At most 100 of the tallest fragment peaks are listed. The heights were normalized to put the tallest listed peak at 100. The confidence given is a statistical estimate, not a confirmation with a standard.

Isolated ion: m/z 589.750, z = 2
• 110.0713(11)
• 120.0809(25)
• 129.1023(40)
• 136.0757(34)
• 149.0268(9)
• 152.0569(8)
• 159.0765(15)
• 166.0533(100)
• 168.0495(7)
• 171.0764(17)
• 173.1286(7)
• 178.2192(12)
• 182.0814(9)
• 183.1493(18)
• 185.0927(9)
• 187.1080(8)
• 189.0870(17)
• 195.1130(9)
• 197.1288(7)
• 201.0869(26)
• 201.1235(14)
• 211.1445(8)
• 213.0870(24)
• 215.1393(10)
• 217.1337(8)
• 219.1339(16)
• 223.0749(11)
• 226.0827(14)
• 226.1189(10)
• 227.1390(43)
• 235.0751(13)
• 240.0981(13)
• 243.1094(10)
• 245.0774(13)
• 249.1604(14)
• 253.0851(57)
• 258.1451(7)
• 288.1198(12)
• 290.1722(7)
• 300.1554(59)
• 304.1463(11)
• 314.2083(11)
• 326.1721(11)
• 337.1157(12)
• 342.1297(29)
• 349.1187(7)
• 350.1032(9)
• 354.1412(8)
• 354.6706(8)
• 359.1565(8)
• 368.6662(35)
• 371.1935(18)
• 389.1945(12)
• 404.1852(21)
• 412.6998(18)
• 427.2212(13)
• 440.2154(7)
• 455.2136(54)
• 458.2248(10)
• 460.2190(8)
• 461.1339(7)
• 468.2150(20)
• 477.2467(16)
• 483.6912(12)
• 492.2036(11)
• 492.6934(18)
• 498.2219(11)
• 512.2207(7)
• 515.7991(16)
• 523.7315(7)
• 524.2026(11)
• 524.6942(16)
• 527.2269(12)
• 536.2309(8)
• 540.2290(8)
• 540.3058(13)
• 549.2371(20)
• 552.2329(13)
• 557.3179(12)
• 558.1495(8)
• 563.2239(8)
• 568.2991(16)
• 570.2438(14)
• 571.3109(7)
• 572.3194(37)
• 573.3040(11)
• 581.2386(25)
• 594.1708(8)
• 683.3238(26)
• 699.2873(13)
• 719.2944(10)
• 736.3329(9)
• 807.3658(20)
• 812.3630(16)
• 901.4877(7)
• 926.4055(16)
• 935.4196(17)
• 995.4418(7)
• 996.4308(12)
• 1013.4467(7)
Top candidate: LPDEIDENSM[+15.9949], 99%
Mods: oxidation on M10 | Calculated monoisotopic mass: 1177.4809 Da | Matched intensity: 31% | Backbone bonds with an ion: 8 of 9 | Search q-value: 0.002 | Protein's organism: Homo sapiens
Fragment ions: y1 166.0533; y2 253.0851; b4 455.2136; internal PDE 342.1297; b6 683.3238; prec-17^2 581.2386; a2 183.1493; y2-64 189.0870; b5 568.2991; b8 926.4055; b7 812.3630; internal PDEID 570.2438; y2-18 235.0751; a4 427.2212; a5 540.3058; internal PDEIDE 699.2873; b3 326.1721; y3-17 350.1032; b2 211.1445; y5-17 594.1708; b9-18 995.4418; y3-18 349.1187; b9 1013.4467

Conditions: Species sampled: Homo sapiens. The sample: extract: HLA-I bound peptides (immunoprecipitation). Enzyme field: none; sample not digested. The peptide ions were fragmented by HCD; the mass spectrometer was Orbitrap Fusion Lumos.